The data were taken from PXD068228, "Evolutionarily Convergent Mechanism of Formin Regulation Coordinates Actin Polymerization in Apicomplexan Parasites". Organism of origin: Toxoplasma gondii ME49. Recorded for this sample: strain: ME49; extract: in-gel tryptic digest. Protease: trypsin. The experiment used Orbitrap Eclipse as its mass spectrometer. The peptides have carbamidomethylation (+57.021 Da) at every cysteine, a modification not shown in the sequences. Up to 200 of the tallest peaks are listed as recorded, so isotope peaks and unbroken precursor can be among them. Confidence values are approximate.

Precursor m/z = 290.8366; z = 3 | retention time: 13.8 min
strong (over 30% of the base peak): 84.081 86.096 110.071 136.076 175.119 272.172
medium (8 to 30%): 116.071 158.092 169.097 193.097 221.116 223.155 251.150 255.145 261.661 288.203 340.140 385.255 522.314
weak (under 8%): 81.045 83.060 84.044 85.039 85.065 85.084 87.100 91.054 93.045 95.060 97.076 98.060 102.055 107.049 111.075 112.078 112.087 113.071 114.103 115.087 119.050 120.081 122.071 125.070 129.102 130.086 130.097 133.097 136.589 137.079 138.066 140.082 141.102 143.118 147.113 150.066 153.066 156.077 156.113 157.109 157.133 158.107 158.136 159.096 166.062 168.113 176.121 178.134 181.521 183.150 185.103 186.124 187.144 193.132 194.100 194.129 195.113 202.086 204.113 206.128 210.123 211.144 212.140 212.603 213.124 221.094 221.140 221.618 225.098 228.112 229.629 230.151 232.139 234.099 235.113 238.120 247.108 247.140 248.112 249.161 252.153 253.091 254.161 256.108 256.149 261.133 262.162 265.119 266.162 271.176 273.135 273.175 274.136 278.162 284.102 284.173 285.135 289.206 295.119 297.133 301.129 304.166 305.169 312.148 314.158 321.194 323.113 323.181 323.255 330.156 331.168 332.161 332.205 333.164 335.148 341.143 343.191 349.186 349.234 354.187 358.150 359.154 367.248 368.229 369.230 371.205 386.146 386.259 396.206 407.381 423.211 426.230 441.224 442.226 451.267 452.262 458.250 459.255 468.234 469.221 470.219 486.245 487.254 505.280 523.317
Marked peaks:
y1: 175.119
y2: 272.172
y2 2+: 136.589
y3: 385.255
y3 2+: 193.132
y4: 522.314
y4 2+: 261.661
y5 2+: 343.191
b2: 186.124
b3: 349.186
b4: 486.245
y1-H2O: 157.109
y1-NH3: 158.092
y2-H2O: 254.161
y2-NH3: 255.145
y3-H2O: 367.248
y3-NH3: 368.229
b2-H2O: 168.113
b2-NH3: 169.097
b3-NH3: 332.161
b4-H2O: 468.234
b4-NH3: 469.221
b4-NH3 2+: 235.113
a3: 321.194
a4: 458.250
internal LP-CO: 183.150
internal LP: 211.144
internal HL-CO: 223.155
internal HL: 251.150
internal YH-CO: 273.135
internal YH: 301.129
internal GYH: 358.150
imm(K-NH3): 84.081
imm(L/I): 86.096
imm(H): 110.071
imm(R-NH3): 112.087
imm(Y): 136.076
imm(K-NH3) M+1: 85.084
imm(L/I) M+1: 87.100
imm(H) M+1: 111.075
imm(H) M+2: 112.078
imm(Y) M+1: 137.079
y1-NH3 M+1: 159.096
y1 M+1: 176.121
internal HL M+1: 252.153
y2-NH3 M+1: 256.149
y4 2+ M+1: 262.162
y2 M+1: 273.175
internal YH-CO M+1: 274.136
b3-NH3 M+1: 333.164
internal GYH M+1: 359.154
y3-NH3 M+1: 369.230
y3 M+1: 386.259
a4 M+1: 459.255
b4-NH3 M+1: 470.219
b4 M+1: 487.254
y4 M+1: 523.317
Possible sequences:
* KGYHLPR 99%
Mods: none; Monoisotopic mass: 869.4872 Da; Precursor error: +0.9 ppm; Bonds covered: 5 of 6; From protein: Ribosomal protein RPL4 (RPL4, S8ESF3); Measured neutral mass: 869.488 Da; Order not shown by the fragments: K1-G2